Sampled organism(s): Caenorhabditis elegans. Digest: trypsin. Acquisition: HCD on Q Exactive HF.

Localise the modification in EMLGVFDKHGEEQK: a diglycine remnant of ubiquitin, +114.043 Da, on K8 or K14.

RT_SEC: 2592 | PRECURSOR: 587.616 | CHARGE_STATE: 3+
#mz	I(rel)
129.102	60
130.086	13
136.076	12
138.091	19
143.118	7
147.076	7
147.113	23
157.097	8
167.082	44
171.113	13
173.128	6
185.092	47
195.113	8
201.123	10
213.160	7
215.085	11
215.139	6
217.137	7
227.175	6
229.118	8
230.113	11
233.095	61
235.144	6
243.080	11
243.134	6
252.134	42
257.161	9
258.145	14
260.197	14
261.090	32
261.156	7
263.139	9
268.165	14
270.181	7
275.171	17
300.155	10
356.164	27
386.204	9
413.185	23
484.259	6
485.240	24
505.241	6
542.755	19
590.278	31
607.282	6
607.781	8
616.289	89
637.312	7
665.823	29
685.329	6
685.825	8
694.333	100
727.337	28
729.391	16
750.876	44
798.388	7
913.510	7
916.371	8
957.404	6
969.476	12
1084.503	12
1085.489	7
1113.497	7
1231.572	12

EMLGVFDK(+114.04)HGEEQK, modified at K8. The site that agrees with y1 at 147.113, y5 at 590.278 and y6 at 727.337 is K8 and not K14.

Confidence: secure
Ion assignments: [(147.113, "y1"), (275.171, "y2"), (138.091, "y2 2+"), (590.278, "y5"), (727.337, "y6"), (969.476, "y7"), (485.240, "y7 2+"), (1084.503, "y8"), (542.755, "y8 2+"), (1231.572, "y9"), (616.289, "y9 2+"), (665.823, "y10 2+"), (694.333, "y11 2+"), (750.876, "y12 2+"), (261.090, "b2"), (129.102, "y1-H2O"), (130.086, "y1-NH3"), (257.161, "y2-H2O"), (258.145, "y2-NH3"), (386.204, "y3-H2O"), (607.282, "y9-H2O 2+"), (607.781, "y9-NH3 2+"), (685.329, "y11-H2O 2+"), (685.825, "y11-NH3 2+"), (243.080, "b2-H2O"), (356.164, "b3-H2O"), (413.185, "b4-H2O"), (233.095, "a2"), (143.118, "int(LG-CO)"), (157.097, "int(GV)"), (171.113, "int(LG)"), (270.181, "int(LGV)"), (505.241, "int(FDK(+114.04))")]